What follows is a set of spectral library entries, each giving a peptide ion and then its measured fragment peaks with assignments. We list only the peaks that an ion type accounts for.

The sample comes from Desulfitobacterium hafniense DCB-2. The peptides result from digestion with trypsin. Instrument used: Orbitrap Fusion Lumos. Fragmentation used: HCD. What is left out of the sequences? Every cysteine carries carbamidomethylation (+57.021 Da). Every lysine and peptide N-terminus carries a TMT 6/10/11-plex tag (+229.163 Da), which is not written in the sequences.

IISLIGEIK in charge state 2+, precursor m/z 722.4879
173.130[169] internal IS-CO | 201.125[322] internal IS | 227.177[146] internal LI | 230.172[10000] whole tag | 296.199[382] internal ISL-H2O | 300.158[387] internal IGE | 314.210[193] internal ISL | 315.262[3659] a1 | 343.257[6113] b1 | 376.279[3477] y1
428.347[619] a2 | 456.342[3139] b2 | 489.364[2653] y2 | 515.381[372] a3 | 525.365[820] b3-H2O | 543.375[4515] b3 | 600.396[208] y3-H2O | 618.408[852] y3 | 628.465[1147] a4 | 638.449[1237] b4-H2O
656.460[3530] b4 | 657.420[141] y4-H2O | 675.430[5069] y4 | 713.482[349] precursor-H2O++ | 741.549[427] a5 | 769.545[2505] b5 | 788.515[3097] y5 | 826.567[1221] b6 | 901.600[1396] y6 | 927.615[582] a7
955.610[2706] b7 | 970.622[261] y7-H2O | 988.632[3915] y7 | 1068.696[988] b8 | 1083.705[307] y8-H2O | 1101.717[3696] y8
Confidence: 0.99

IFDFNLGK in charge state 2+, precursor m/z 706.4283
120.082[734] imm(F) | 230.172[10000] whole tag | 315.262[1997] a1 | 343.257[2515] b1 | 376.280[845] y1 | 433.302[2610] y2 | 490.327[1116] b2 | 546.386[1423] y3 | 605.355[5161] b3 | 643.403[475] y4-NH3
660.430[1160] y4 | 724.431[490] a4 | 752.425[1283] b4 | 807.499[3081] y5 | 838.472[495] a5 | 866.468[2515] b5 | 922.525[1193] y6 | 951.559[503] a6 | 979.553[850] b6 | 1036.574[798] b7
1069.596[2250] y7
Confidence: 0.99

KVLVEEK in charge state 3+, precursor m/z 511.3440
230.173[10000] whole tag | 294.222[4778] b1++ | 343.757[6486] b2++ | 376.281[3988] y1 | 400.300[8652] b3++ | 449.835[2756] b4++ | 487.315[453] y2-H2O | 505.326[3734] y2 | 514.357[2860] b5++ | 559.442[453] a1
578.879[1476] b6++ | 587.437[1763] b1 | 616.359[802] y3-H2O | 634.370[5899] y3 | 686.507[1122] b2 | 733.440[4831] y4 | 799.593[1429] b3 | 846.525[2849] y5 | 898.661[825] b4 | 945.594[1967] y6
1027.706[813] b5
Confidence: 0.99

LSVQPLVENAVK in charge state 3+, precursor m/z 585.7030
101.072[455] imm(Q) | 158.094[188] internal NA-CO | 183.151[1881] internal PL-CO | 186.089[206] internal NA | 201.125[237] internal VE-CO | 211.146[1030] internal PL | 226.084[326] internal EN-H2O | 226.121[116] internal QP | 229.121[309] internal VE | 230.172[1859] whole tag
244.095[251] internal EN | 297.122[206] internal ENA-H2O | 310.216[313] internal PLV | 315.133[238] internal ENA | 315.263[304] a1 | 343.165[143] internal VEN | 343.258[677] b1 | 376.280[4309] y1 | 412.280[345] b2-H2O | 414.202[176] internal VENA
430.291[1857] b2 | 439.259[209] internal PLVE | 475.349[3511] y2 | 501.365[635] a3 | 511.350[382] b3-H2O | 529.360[3457] b3 | 546.387[2334] y3 | 624.341[127] internal PLVENA | 629.424[842] a4 | 643.404[351] y4-NH3
657.419[10000] b4 | 660.430[1587] y4 | 754.473[278] b5 | 771.463[389] y5-H2O | 772.450[583] y5-NH3 | 789.474[1522] y5 | 839.563[449] a6 | 850.532[149] b6-NH3 | 867.558[1624] b6 | 871.517[332] y6-NH3
888.543[792] y6 | 938.631[120] a7 | 966.627[309] b7 | 1095.670[129] b8
Confidence: 0.99